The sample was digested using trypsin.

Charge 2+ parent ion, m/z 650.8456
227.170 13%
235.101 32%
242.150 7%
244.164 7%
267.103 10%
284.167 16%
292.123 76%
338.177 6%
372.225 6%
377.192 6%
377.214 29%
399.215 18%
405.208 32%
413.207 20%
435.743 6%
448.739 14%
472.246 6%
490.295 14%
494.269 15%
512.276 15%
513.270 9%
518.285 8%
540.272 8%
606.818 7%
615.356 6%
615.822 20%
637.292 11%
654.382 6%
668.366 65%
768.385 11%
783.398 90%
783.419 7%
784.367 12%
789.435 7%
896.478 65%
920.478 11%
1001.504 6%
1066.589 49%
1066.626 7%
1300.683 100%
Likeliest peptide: AYGLIDGVVEHK (99%)
Mods: none; Chemical formula: C59H93N15O18; Monoisotopic mass: 1299.6823 Da; Precursor mass error: -4.3 ppm; Backbone bonds with an ion: 8 of 11; Neutral mass: 1299.677 Da; Stretches of unproven order: A1-Y2, G7-V8, H11-K12
Assignments:
* 284.167 = y2
* 413.207 = y3
* 512.276 = y4
* 668.366 = y6
* 783.398 = y7
* 896.478 = y8
* 448.739 = y8++
* 1066.589 = y10
* 235.101 = b2
* 292.123 = b3
* 405.208 = b4
* 518.285 = b5
* 494.269 = y4-H2O
* 606.818 = y11-NH3++
* 377.214 = a4
* 490.295 = a5
* 267.103 = internal EH